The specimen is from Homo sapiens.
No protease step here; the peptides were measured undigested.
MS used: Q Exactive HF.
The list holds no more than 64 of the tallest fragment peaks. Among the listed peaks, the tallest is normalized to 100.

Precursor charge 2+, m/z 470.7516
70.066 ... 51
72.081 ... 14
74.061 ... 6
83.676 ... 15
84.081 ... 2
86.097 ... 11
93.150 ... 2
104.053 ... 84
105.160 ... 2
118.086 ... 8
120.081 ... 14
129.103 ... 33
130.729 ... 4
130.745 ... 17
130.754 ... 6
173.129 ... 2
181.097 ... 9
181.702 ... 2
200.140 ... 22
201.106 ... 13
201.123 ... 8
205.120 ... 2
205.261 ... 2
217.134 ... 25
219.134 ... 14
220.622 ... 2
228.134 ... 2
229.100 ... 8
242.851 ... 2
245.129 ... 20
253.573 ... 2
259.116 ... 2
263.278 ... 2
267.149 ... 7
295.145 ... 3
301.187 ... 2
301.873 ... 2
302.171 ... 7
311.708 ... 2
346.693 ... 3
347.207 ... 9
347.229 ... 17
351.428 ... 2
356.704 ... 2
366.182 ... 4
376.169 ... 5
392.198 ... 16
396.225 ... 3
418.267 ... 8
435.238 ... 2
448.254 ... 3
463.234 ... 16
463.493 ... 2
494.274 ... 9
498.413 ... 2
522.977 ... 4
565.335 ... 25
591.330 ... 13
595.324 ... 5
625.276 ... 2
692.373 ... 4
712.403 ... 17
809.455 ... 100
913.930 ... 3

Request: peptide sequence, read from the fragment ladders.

The precursor sits at m/z 470.7516 with charge 2+, so the neutral mass is 939.489 Da.

Take water plus a proton (19.018) as the start and read the y series from the C-terminus:
y1 118.086: +99.068 = V
y2 219.134: +101.048 = T
y3 347.229: +128.095 = K
y4 418.267: +71.038 = A
y5 565.335: +147.068 = F
y6 712.403: +147.068 = F
y7 809.455: +97.052 = P
Gap from the last y ion to MH+: 131.04 = M

Reading from the N-terminal end, the b series starts at a proton (1.007):
b2 229.100: +228.093 = a gap, perhaps D + L/I, or E + V, or M + P, or N + N
b3 376.169: +147.069 = F

MPFFAKTV is the matched peptide, and its calculated mass is 939.489 Da.

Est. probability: 99%
Peak annotations:
118.086,y1
219.134,y2
347.229,y3
418.267,y4
565.335,y5
712.403,y6
356.704,y6^2
809.455,y7
229.100,b2
376.169,b3
201.123,y2-H2O
396.225,y7-H2O^2
201.106,a2
200.140,internal AK
217.134,internal PF-CO
245.129,internal PF
267.149,internal FF-CO
295.145,internal FF
301.187,internal AKT
347.207,internal FAK
366.182,internal FFA
392.198,internal PFF
448.254,internal FAKT
463.234,internal PFFA
494.274,internal FFAK
591.330,internal PFFAK
692.373,internal PFFAKT
70.066,imm(P)
72.081,imm(V)
74.061,imm(T)
84.081,imm(K-NH3)
104.053,imm(M)
120.081,imm(F)